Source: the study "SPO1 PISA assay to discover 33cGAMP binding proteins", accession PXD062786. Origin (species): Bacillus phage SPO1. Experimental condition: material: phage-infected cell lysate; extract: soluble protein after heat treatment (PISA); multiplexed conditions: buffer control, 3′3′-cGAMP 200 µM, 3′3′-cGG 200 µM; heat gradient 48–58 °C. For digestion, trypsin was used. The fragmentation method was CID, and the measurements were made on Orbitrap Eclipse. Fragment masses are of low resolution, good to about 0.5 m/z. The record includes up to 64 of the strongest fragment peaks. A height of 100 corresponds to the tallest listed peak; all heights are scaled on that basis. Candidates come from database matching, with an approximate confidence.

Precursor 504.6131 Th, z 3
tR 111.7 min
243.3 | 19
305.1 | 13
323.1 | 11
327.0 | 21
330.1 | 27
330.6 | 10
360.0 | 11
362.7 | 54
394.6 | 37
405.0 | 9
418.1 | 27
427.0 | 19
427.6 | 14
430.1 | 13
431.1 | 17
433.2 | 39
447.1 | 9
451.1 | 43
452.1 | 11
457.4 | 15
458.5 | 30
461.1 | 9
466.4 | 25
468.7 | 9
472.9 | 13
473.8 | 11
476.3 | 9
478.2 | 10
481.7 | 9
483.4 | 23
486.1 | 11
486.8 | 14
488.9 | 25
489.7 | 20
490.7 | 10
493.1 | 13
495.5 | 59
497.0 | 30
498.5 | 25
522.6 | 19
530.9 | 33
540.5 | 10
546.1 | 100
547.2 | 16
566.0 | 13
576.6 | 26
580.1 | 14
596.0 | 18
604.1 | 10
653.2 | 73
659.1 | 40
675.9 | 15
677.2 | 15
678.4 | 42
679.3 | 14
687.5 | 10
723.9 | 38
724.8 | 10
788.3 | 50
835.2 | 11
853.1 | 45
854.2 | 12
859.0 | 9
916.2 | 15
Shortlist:
  (+304.21)-QLLEAGVHFGH - 99%
Mods: a TMTpro tag on the N-terminus
Molecular formula: C63[13C]7H107N17[15N]2O18
Theoretical neutral mass: 1510.8217 Da
Measured neutral mass: 1510.817 Da
Cleavage: one end was not made by the enzyme
Ion assignments:
  360.0 y3 +FGH
  497.0 y4 +H
  596.0 y5 +V
  653.2 y6 +G
  327.0 y6^2+
  723.9 y7 +A
  362.7 y7^2+
  853.1 y8 +E
  427.0 y8^2+
  433.2 b1 +(+304.21)-Q
  546.1 b2 +L
  659.1 b3 +L
  788.3 b4 +E
  430.1 b5^2+ +A
  916.2 b6 +G
  576.6 b8^2+ +VH
  678.4 b10^2+ +FG
  405.0 a1
  547.2 b2 iso1
  724.8 y7 iso1
  854.2 y8 iso1